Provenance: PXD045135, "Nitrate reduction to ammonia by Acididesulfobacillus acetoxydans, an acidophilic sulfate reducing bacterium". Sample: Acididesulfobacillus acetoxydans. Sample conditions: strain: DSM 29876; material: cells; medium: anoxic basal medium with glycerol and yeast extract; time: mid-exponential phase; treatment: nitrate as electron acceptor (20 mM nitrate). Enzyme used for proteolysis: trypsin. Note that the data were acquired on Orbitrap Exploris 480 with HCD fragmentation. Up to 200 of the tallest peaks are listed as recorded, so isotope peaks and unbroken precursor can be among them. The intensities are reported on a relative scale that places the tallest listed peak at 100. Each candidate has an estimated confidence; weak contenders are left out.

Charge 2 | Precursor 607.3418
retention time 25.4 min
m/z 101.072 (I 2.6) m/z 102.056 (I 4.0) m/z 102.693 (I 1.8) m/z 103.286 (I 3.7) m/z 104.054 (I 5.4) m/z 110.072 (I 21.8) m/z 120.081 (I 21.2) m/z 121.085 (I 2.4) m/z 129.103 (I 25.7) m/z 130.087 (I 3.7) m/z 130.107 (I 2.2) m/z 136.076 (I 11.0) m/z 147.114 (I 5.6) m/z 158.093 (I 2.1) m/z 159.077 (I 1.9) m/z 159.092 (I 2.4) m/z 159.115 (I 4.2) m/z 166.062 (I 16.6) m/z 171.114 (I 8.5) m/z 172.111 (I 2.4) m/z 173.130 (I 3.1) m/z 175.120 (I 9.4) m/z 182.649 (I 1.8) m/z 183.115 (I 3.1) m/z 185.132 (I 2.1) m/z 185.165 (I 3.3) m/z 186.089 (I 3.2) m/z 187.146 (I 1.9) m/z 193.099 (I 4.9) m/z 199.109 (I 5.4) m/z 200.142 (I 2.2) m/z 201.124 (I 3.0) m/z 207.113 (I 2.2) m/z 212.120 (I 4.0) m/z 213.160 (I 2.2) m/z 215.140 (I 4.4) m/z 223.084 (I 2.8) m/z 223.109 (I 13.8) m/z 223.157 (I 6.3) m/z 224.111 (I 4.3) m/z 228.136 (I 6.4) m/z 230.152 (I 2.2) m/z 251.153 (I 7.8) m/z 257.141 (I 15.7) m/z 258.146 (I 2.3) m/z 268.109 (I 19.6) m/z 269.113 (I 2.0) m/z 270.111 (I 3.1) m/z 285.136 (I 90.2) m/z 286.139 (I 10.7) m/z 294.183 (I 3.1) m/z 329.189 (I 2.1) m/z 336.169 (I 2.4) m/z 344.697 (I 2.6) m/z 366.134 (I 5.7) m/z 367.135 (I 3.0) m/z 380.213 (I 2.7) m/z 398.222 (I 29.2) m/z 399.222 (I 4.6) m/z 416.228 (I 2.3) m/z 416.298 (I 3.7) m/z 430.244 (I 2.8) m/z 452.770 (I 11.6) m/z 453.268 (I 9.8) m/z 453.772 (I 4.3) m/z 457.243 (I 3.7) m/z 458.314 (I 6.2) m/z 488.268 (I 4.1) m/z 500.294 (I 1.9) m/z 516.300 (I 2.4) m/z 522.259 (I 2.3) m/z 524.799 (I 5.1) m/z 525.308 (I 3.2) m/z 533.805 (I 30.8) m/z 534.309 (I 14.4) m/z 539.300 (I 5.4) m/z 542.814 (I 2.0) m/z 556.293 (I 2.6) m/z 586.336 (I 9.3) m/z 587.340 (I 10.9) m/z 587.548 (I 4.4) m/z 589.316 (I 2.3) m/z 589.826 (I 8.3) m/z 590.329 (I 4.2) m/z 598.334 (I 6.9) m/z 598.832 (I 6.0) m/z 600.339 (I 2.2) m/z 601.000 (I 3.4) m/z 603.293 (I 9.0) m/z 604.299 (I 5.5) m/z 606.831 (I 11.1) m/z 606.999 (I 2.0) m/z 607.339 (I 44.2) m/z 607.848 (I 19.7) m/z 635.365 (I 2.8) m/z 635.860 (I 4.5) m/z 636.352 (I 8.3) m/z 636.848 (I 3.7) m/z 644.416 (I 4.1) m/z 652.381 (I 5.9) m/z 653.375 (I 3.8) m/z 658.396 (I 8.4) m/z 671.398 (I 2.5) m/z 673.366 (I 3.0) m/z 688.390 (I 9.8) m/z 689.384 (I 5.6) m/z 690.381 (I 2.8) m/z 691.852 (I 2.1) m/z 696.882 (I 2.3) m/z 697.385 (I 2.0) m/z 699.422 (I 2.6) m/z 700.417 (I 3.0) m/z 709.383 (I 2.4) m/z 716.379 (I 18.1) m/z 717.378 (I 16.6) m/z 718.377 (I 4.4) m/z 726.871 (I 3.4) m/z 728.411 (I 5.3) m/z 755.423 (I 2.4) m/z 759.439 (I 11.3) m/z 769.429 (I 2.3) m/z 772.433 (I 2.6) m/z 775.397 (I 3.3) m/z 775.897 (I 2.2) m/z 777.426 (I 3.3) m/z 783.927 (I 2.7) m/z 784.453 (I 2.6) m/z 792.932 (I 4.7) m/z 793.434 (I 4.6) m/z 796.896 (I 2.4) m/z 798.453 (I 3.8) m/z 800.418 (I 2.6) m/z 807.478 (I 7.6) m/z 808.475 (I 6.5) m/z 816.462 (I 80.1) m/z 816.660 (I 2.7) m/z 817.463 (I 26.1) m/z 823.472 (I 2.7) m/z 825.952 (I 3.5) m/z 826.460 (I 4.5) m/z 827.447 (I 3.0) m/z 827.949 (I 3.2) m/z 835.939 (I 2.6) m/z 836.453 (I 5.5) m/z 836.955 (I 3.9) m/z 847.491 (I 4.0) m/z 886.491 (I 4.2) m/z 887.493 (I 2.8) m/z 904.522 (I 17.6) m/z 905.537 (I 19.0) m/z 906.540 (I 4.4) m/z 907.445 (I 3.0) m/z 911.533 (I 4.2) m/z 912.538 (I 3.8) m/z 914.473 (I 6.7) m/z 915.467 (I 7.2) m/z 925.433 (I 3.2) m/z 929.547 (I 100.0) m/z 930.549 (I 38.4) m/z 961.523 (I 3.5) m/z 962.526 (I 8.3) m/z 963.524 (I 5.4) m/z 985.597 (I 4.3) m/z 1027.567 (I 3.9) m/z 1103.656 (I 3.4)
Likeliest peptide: FHLGTAEILGR (confidence 99%)
Modified residues: none; Chemical formula: C55H88N16O15; Backbone bonds with an ion: 8 of 10; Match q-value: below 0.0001; Organism: Acididesulfobacillus acetoxydans
Peaks accounted for:
  175.120 y1+
  458.314 y4+
  294.183 y5++
  658.396 y6+
  759.439 y7+
  816.462 y8+
  929.547 y9+
  533.805 y10++
  285.136 b2+
  398.222 b3+
  556.293 b5+
  158.093 y1-NH3+
  798.453 y8-H2O+
  911.533 y9-H2O+
  524.799 y10-H2O++
  380.213 b3-H2O+
  257.141 a2+
  598.334 parent-H2O++
  607.339 parent++
  159.077 GT internal
  171.114 LG internal
  223.157 HL-CO internal
  251.153 HL internal
  102.056 immonium E
  110.072 immonium H
  120.081 immonium F
  121.085 immonium F isotope
  258.146 a2+ isotope
  286.139 b2+ isotope
  399.222 b3+ isotope
  534.309 y10++ isotope
  598.832 parent-H2O++ isotope
  817.463 y8+ isotope
  912.538 y9-H2O+ isotope
  930.549 y9+ isotope